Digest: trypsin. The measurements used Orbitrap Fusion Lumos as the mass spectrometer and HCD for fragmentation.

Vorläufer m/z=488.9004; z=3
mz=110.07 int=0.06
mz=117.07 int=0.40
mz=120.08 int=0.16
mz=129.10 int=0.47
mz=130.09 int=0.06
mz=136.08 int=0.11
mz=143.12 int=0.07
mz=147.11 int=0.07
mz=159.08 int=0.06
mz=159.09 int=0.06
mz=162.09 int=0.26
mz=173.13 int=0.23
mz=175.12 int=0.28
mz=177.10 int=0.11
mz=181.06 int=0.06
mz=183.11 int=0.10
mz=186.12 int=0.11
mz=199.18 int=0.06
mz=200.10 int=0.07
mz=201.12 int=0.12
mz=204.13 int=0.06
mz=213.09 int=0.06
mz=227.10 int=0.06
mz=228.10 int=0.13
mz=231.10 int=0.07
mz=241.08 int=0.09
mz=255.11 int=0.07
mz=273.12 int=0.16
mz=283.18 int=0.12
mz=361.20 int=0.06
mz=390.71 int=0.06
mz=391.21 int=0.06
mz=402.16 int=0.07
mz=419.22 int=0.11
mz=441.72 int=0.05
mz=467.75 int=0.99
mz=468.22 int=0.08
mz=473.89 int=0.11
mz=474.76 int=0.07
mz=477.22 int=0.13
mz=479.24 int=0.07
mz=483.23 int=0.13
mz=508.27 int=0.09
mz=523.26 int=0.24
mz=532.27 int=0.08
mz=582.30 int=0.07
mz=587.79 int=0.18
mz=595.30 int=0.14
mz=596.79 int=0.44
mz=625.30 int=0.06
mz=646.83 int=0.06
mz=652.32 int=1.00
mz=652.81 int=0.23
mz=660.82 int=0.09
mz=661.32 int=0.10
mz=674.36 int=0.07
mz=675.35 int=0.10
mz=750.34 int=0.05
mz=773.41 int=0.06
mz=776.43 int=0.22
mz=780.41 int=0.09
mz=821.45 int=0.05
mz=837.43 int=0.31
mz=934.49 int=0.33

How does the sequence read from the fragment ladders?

With a charge of 3+, the precursor at m/z 488.9004 amounts to 1463.679 Da as a neutral molecule.

Start at 19.018 (water plus a proton) and follow the y series from the C-terminus:
y1 175.12: +156.10 = R
y2 361.20: +186.08 = W
y3 508.27: +147.07 = F
y4 595.30: +87.03 = S
y5 652.32: +57.02 = G
y6 780.41: +128.09 = K
y7 837.43: +57.02 = G
y8 934.49: +97.06 = P
Gap from the last y ion to MH+: 530.20 = a gap that this step does not resolve

Stepping through the b ions from the N-terminus, beginning from a proton (1.007):
b(n) 273.12: +272.11 = a gap that this step does not resolve
b(n) 402.16: +129.04 = E

Given the precursor mass, the b ion at 402.16 and the y ion at 934.49 break bonds that are 129.04 apart: E

Putting the steps together: [272.11 Da]EEPGKGSFWR. This is not a full sequence.

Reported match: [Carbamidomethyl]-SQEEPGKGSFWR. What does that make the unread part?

- [Carbamidomethyl]-SQ: calculated 272.112, observed 272.11
Its calculated mass is 1463.679 Da, and the precursor gives 1463.679.

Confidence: high
Peak annotations: y5+ (652.32), y8++ (467.75), y10++ (596.79), a1+ (117.07), y8+ (934.49), y7+ (837.43), y1+ (175.12), y9-H2O++ (523.26), y10-H2O++ (587.79), Imm-F (120.08), b2+ (273.12), y4+ (595.30), parent-NH3+++ (483.23), internal PGK (283.18), internal GK (186.12), y7++ (419.22), y11++ isotope (661.32), y3+ (508.27), y11++ (660.82), y6+ (780.41), y9++ (532.27), b3+ (402.16), b2-H2O+ (255.11), y2+ (361.20), Imm-W (159.09), internal EP (227.10), y6++ (390.71)